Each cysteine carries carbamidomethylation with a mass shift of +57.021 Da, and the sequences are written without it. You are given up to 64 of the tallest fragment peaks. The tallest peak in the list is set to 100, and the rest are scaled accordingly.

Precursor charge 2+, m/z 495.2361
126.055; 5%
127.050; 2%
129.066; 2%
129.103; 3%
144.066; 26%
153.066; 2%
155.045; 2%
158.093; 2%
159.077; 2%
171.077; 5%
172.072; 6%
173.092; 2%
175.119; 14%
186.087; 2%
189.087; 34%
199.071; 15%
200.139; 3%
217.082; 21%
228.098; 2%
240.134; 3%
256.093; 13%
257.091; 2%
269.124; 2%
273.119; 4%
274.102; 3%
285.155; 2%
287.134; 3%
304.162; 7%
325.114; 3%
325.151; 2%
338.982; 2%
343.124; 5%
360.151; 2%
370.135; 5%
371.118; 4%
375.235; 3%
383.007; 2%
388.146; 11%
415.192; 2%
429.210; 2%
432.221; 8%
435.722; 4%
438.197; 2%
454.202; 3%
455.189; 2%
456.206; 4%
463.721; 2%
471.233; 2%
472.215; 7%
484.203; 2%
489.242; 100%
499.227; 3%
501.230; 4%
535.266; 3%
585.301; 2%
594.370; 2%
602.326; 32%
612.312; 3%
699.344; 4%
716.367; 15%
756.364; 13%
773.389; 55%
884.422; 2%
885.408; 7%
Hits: {"DTGNIGQER": "99%"}
Theoretical neutral mass: 988.4574 Da
Error: +0.3 ppm
Share of listed intensity explained: 78%
Backbone bonds with an ion: 7 of 8
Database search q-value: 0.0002
Source protein: Spectrin beta chain, non-erythrocytic 1 (SPTBN1, Q01082)
Residues: 1746-1754
Protein's organism: Homo sapiens
Neutral mass: 988.458 Da
Identified fragments: 489.242 -> y4 | 773.389 -> y7 | 189.087 -> a2 | 602.326 -> y5 | 217.082 -> b2 | 199.071 -> b2-H2O | 716.367 -> y6 | 175.119 -> y1 | 256.093 -> b3-H2O | 756.364 -> y7-NH3 | 388.146 -> b4 | 432.221 -> y3 | 472.215 -> y4-NH3 | 304.162 -> y2 | 172.072 -> internal GN | 370.135 -> b4-H2O | 699.344 -> y6-NH3 | 371.118 -> b4-NH3 | 501.230 -> b5 | 273.119 -> internal TGN | 287.134 -> y2-NH3 | 274.102 -> b3 | 360.151 -> a4 | 158.093 -> y1-NH3 | 415.192 -> y3-NH3 | 585.301 -> y5-NH3 | 285.155 -> internal GNI | 429.210 -> y8-NH3^2 | 159.077 -> internal TG | 471.233 -> y4-H2O | 186.087 -> internal GQ | 484.203 -> b5-NH3

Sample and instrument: Sample: Homo sapiens. Conditions of this sample: material: lens fiber cells; extract: urea-insoluble fraction. Protein digestion was performed with trypsin. Data were collected with HCD fragmentation on Q Exactive.